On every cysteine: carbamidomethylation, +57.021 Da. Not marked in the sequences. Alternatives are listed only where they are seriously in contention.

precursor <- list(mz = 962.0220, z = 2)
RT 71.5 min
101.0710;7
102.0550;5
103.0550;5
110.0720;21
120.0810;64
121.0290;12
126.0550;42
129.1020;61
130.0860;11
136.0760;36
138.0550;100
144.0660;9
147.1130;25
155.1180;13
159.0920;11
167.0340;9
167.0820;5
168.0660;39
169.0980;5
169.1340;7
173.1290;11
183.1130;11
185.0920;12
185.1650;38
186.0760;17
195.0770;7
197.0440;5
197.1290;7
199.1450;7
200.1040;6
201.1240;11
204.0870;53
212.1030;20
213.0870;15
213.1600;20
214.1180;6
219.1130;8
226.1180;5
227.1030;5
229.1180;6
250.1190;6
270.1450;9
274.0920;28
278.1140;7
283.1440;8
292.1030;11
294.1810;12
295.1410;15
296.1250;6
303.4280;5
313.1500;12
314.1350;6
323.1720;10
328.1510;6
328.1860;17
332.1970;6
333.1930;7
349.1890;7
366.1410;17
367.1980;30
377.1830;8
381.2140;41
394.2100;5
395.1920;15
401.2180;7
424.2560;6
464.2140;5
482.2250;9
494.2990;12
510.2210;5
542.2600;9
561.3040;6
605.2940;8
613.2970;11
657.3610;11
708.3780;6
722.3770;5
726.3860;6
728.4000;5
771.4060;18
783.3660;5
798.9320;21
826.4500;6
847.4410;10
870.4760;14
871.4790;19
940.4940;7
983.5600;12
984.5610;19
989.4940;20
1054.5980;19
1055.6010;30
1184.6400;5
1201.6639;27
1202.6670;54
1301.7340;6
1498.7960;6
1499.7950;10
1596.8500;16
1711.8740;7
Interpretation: VLDPN[Ammonia-loss]TVFALVNYISFK (0.70)
Peak assignments: 120.0810 is imm(F); 129.1020 is y1-H2O; 130.0860 is y1-NH3; 136.0760 is imm(Y); 147.1130 is y1; 185.1650 is a2; 213.1600 is b2; 278.1140 is internal PN[Ammonia-loss]T-H2O; 294.1810 is y2; 296.1250 is internal PN[Ammonia-loss]T; 328.1860 is b3; 332.1970 is internal FAL; 377.1830 is internal VNY; 381.2140 is y3; 395.1920 is internal PN[Ammonia-loss]TV; 494.2990 is y4; 542.2600 is internal PN[Ammonia-loss]TVF; 605.2940 is b6-H2O; 613.2970 is internal PN[Ammonia-loss]TVFA; 657.3610 is y5; 722.3770 is b7; 771.4060 is y6; 870.4760 is y7; 983.5600 is y8; 1054.5980 is y9; 1184.6400 is y10-NH3; 1201.6639 is y10; 1498.7960 is y13; 1499.7950 is y13 iso1

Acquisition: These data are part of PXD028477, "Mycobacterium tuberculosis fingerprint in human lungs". Species in the dataset: Homo sapiens and Mycobacterium tuberculosis H37Rv. Sample conditions: material: exhaled breath condensate; extract: total protein, trypsin digest. The protease used was trypsin. Acquired on Q Exactive HF-X.